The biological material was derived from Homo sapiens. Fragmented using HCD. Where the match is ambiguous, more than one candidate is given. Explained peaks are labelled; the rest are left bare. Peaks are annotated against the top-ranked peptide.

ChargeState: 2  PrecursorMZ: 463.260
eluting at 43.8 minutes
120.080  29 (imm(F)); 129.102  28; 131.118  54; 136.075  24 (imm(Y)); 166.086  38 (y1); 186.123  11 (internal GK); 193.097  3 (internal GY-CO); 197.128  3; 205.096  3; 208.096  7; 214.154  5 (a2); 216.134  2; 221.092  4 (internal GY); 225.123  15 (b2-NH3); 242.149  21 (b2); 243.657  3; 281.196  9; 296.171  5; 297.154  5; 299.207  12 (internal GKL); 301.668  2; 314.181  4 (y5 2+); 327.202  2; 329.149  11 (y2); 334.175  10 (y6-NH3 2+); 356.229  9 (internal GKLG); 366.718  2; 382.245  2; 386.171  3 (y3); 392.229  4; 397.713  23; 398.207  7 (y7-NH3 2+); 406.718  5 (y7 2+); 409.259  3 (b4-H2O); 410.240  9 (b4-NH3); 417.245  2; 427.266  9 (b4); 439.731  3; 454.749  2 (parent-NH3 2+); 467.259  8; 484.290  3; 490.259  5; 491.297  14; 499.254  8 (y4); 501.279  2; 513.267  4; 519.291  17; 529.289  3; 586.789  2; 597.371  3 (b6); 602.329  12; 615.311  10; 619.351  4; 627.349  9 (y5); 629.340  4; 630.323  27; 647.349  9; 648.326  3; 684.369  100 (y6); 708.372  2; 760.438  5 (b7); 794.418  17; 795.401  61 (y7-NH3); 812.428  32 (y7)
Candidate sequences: {"LQGKLGYF": 0.99}
Elemental formula: C45H68N10O11 | Theoretical neutral mass: 924.5069 Da | Matched intensity: 59% | Observed mass: 924.505 Da